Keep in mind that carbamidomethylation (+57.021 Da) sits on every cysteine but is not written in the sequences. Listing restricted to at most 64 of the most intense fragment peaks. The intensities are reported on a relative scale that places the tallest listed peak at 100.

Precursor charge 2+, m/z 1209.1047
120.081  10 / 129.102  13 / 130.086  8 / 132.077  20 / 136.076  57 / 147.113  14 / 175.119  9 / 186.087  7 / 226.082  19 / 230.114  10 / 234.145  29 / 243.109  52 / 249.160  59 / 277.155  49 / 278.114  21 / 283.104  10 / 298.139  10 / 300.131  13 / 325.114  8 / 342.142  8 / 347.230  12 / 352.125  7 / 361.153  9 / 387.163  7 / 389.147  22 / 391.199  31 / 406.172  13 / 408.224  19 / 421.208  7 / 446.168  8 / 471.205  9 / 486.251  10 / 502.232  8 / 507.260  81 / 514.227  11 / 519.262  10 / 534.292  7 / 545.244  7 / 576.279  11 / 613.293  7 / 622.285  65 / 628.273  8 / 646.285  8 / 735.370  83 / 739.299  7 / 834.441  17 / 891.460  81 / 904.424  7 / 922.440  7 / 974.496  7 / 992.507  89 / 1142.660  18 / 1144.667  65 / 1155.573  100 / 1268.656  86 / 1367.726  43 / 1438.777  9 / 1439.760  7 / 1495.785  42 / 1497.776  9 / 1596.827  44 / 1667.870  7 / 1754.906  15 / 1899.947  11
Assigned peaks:
y1 147.113
y2 234.145
y3 347.230
y4 507.260
y5 622.285
y6 735.370
y7 834.441
y8 891.460
y9 992.507
y10 1155.573
y11 1268.656
y12 1367.726
y14 1495.785
y15 1596.827
y16 1667.870
y17 1754.906
b2 277.155
b3 391.199
b4 519.262
b5 576.279
y1-H2O 129.102
y1-NH3 130.086
y9-H2O 974.496
b4-NH3 502.232
b6-NH3 646.285
b9-H2O 904.424
a2 249.160
internal QG 186.087
internal ATG 230.114
internal NQ 243.109
internal YN 278.114
internal NQG 300.131
internal CLS 361.153
internal NQGS 387.163
internal LDC 389.147
internal YNQ 406.172
internal YTGV 421.208
Y immonium 136.076
Best match: LYNQGSSATGAVLYTGVLDCLSK
Est. probability: 99%
PTMs: only the fixed ones
Precursor mass error: +0.2 ppm
Matched intensity: 79%
Bond coverage: 20 of 22
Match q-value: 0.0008
Protein match: Solute carrier family 25 member 35 isoform X2 (LOC118266749, A0A9R0D0J5)
Observed mass: 2416.195 Da

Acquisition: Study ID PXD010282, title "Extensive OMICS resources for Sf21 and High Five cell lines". Species listed for the study: Spodoptera frugiperda and Trichoplusia ni. Sample details: strain: Sf21; material: cells; extract: tryptic peptides, high pH reversed-phase prefractionated; method: MaxQuant Andromeda peak list, HCD FTMS. Proteolytic enzyme: trypsin. Fragment m/z values are singly charged equivalents where a charge could be assigned, and as recorded otherwise.